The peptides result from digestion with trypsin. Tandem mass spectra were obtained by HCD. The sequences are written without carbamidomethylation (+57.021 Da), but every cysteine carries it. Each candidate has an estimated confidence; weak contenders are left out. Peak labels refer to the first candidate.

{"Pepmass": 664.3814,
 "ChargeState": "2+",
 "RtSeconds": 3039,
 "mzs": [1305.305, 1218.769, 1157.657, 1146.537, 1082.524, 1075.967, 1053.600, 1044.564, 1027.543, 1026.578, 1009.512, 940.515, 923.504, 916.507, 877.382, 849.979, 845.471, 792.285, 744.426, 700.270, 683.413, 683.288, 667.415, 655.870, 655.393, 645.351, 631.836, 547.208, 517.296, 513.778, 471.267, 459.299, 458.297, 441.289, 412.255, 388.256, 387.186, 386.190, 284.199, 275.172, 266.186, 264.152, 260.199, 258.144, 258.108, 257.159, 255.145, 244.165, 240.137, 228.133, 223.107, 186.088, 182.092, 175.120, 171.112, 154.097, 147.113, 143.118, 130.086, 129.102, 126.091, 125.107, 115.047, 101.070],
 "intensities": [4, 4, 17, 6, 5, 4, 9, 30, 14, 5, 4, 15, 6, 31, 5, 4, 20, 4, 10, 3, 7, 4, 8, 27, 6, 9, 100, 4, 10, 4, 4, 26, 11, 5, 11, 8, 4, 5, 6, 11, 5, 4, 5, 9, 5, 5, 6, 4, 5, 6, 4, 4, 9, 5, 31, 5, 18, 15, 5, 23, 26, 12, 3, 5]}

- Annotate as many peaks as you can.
  101.070 -> imm(Q) | 129.102 -> y1-H2O | 130.086 -> y1-NH3 | 143.118 -> a1 | 147.113 -> y1 | 171.112 -> b1 | 228.133 -> VQ internal | 257.159 -> y2-H2O | 258.108 -> QE internal | 258.144 -> y2-NH3 | 266.186 -> b2-H2O | 275.172 -> y2 | 284.199 -> b2 | 388.256 -> y3 | 412.255 -> b3 | 513.778 -> y9-H2O 2+ | 517.296 -> y4 | 645.351 -> y5 | 655.870 -> p-NH3 2+ | 683.413 -> b6 | 744.426 -> y6 | 845.471 -> y7 | 916.507 -> y8 | 940.515 -> b8 | 1026.578 -> y9-H2O | 1027.543 -> y9-NH3 | 1044.564 -> y9 | 1053.600 -> b9 | 1157.657 -> y10

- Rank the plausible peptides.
  (ac)-KLQATVQELQK (99%)

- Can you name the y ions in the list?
  y1, y2, y3, y4, y5, y6, y7, y8, y9 and y10.

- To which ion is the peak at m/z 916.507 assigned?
  Assignment for m/z 916.507: y8, i.e. the last 8 residues (ATVQELQK), charge 1+.